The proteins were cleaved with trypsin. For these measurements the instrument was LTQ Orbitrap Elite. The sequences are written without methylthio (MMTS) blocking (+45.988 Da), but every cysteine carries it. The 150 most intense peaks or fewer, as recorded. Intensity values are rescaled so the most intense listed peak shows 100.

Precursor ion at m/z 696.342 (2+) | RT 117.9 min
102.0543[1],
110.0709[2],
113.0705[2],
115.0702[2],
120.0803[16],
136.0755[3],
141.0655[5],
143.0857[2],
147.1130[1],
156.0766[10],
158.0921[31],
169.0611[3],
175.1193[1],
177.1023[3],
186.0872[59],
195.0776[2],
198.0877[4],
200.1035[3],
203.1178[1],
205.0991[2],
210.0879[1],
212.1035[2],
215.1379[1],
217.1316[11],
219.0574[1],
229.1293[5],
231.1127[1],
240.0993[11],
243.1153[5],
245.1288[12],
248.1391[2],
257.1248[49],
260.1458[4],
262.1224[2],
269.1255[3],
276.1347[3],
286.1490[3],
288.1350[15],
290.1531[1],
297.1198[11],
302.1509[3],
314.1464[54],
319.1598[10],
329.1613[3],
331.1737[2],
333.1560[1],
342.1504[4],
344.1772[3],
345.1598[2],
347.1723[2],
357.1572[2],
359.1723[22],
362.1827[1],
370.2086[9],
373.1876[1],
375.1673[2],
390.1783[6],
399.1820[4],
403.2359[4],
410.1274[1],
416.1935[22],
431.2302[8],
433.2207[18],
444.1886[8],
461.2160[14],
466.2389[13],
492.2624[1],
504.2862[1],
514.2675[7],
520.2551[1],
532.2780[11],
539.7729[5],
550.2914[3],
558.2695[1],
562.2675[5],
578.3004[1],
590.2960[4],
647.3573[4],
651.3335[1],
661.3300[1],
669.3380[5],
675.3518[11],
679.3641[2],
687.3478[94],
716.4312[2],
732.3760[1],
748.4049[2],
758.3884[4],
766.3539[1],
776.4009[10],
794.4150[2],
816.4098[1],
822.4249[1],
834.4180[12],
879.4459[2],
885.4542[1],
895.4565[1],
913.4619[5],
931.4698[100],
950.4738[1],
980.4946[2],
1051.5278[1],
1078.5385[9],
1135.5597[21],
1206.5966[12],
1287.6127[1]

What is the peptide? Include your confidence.
NAAGFPFPGYLTH 0.99

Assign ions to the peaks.
y1 (156.0766) | y3 (370.2086) | y5 (590.2960) | y6 (687.3478) | y6(2+) (344.1772) | y7 (834.4180) | y8 (931.4698) | y8(2+) (466.2389) | y9 (1078.5385) | y9(2+) (539.7729) | y11 (1206.5966) | b2 (186.0872) | b3 (257.1248) | b4 (314.1464) | b5 (461.2160) | b6 (558.2695) | b11 (1135.5597) | y6-H2O (669.3380) | y7-H2O (816.4098) | y8-H2O (913.4619) | b2-NH3 (169.0611) | b3-NH3 (240.0993) | b4-NH3 (297.1198) | b5-NH3 (444.1886) | a2 (158.0921) | a3 (229.1293) | a5 (433.2207) | GF-CO internal (177.1023) | AAG internal (200.1035) | GF internal (205.0991) | LT internal (215.1379) | FP internal (245.1288) | AGF internal (276.1347) | GFP internal (302.1509) | AAGF internal (347.1723) | AGFP internal (373.1876) | PGYL internal (431.2302) | PGYLT internal (532.2780) | PFPGY internal (562.2675) | PFPGYL internal (675.3518) | Imm-H (110.0709) | Imm-F (120.0803) | Imm-Y (136.0755)

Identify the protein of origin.
Apyrase-2 (apy-2, G4WZX8), residues 221 to 233.

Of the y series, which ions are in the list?
y1, y3, y5, y6, y7, y8, y9 and y11.